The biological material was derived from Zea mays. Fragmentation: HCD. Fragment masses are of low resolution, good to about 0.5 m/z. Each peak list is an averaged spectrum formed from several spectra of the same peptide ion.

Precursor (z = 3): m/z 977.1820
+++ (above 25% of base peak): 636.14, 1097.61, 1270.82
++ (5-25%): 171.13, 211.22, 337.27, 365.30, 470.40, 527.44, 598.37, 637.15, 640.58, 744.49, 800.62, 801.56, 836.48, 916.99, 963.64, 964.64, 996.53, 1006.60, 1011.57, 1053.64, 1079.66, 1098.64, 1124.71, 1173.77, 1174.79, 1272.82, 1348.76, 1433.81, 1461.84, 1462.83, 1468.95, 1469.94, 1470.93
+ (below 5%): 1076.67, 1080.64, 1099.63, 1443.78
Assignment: AVETVAAGHC(+57.02)TPPGLPTPPIYC(+57.02)IGPLIK
Conf.: very high, 99%
PTMs: carbamidomethylation on C10 and carbamidomethylation on C22; Matched intensity: 79%; Residues whose order the peaks leave open: A1-V2, E3-G8, P12-G14, P16-T17, P25-K28
Peak labels: 171.13 b2; 470.40 y4; 527.44 y5; 636.14 y11²⁺; 640.58 y6; 744.49 y20³⁺; 800.62 y7; 836.48 b9; 916.99 y17²⁺; 963.64 y8; 964.64 y8 iso1; 996.53 b10; 1076.67 y9; 1079.66 b11-H2O; 1080.64 b11-H2O iso1; 1097.61 b11; 1098.64 b11 iso1; 1173.77 y10; 1174.79 y10 iso1; 1270.82 y11; 1348.76 b14; 1443.78 b15-H2O; 1461.84 b15; 1462.83 b15 iso1; 1468.95 y13; 1469.94 y13 iso1